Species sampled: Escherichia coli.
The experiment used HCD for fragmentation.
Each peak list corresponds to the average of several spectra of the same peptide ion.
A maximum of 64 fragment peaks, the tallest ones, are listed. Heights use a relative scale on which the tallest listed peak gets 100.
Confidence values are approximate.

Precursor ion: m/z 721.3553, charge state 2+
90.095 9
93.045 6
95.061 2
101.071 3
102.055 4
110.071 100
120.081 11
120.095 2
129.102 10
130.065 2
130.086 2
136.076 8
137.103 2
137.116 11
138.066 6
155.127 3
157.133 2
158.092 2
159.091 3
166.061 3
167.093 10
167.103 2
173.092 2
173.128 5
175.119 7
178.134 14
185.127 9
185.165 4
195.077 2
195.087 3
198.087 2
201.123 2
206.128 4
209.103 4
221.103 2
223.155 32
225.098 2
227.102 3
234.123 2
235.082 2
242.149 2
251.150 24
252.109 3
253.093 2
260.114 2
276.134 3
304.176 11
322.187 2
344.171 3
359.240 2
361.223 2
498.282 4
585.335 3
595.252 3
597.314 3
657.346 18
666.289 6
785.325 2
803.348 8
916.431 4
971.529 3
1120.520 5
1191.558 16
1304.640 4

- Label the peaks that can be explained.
  m/z 185.127: y1+ +R(+10)
m/z 595.252: y4+ +C(cam)YS
m/z 666.289: y5+ +A
m/z 803.348: y6+ +H
m/z 916.431: y7+ +I
m/z 1120.520: y9+ +GF
m/z 1191.558: y10+ +A
m/z 1304.640: y11+ +L
m/z 251.150: b2+ +HL
m/z 322.187: b3+ +A
m/z 304.176: b3-H2O+
m/z 223.155: a2+
m/z 209.103: internal-HA
m/z 242.149: internal-LAG
m/z 276.134: internal-AGF
m/z 110.071: immonium H
m/z 120.081: immonium F
m/z 136.076: immonium Y

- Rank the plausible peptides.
  #1 HLAGFIHAC(cam)YSR(+10) [99%]

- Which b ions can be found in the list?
  b2 and b3.